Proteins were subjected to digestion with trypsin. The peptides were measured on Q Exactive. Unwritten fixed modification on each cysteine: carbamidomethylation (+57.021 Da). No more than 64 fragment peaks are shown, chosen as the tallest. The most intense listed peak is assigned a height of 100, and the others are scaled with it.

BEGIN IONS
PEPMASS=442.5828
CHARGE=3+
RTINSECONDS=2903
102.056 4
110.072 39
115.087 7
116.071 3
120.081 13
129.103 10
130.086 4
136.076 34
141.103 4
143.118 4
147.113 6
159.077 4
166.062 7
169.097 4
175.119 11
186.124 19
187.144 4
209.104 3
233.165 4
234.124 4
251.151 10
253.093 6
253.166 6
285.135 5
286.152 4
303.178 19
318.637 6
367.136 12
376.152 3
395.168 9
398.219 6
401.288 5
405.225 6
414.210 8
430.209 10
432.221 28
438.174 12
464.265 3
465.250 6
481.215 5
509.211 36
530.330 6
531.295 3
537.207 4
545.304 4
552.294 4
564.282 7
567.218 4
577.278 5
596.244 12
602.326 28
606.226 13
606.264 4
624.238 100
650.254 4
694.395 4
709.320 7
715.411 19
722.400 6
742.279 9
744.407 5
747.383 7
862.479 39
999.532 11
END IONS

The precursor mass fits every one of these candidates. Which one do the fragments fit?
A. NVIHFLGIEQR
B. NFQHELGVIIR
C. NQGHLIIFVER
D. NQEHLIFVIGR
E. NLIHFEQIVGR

Result: A, NVIHFLGIEQR. The matched b and y ions number 9 for A, 2 for B, 1 for C, 2 for D and 1 for E.

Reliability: confident
Matched peaks:
175.119 y_1
303.178 y_2
432.221 y_3
545.304 y_4
602.326 y_5
715.411 y_6
862.479 y_7
999.532 y_8
464.265 b_4
286.152 y_2-NH3
414.210 y_3-H2O
186.124 a_2
398.219 internal IHF
102.056 imm(E)
110.072 imm(H)
120.081 imm(F)